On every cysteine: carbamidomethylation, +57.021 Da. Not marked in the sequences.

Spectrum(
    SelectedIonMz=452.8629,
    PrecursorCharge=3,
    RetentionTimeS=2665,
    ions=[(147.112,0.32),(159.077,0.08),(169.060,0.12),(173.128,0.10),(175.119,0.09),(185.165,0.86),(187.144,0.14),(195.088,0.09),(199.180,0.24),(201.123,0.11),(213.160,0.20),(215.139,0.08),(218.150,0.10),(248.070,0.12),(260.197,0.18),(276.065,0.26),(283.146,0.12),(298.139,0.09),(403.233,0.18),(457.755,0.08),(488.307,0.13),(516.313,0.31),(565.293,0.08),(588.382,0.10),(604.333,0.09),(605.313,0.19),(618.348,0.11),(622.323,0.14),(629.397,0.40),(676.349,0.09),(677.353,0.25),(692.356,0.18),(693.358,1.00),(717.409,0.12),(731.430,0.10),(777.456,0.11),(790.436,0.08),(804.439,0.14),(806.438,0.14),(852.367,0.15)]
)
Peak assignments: 175.119 y1 | 605.313 y5 | 852.367 y7 | 283.146 a2
Candidate: FYGHSCPFEGR
Match probability: 0.90
Modifications: only the fixed ones
Theoretical neutral mass: 1355.5717 Da
Precursor error: -3.6 ppm
Cleavages seen: 3 of 10
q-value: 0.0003
Protein: Methionine--tRNA ligase, mitochondrial (Mars2, G3HL10)
Location: 550-560
Residues whose order the peaks leave open: F1-H4, S5-C6, P7-G10

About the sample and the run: The specimen is from Cricetulus griseus. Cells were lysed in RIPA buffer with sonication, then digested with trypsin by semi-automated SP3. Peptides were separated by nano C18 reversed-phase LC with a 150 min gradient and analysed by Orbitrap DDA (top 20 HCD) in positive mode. Sample details: strain: CHO-K1 (monoclonal antibody producing); material: cells; medium: SFM-II; treatment: 37 °C (no shift). Enzyme: trypsin. Data were collected with HCD fragmentation on Orbitrap Eclipse.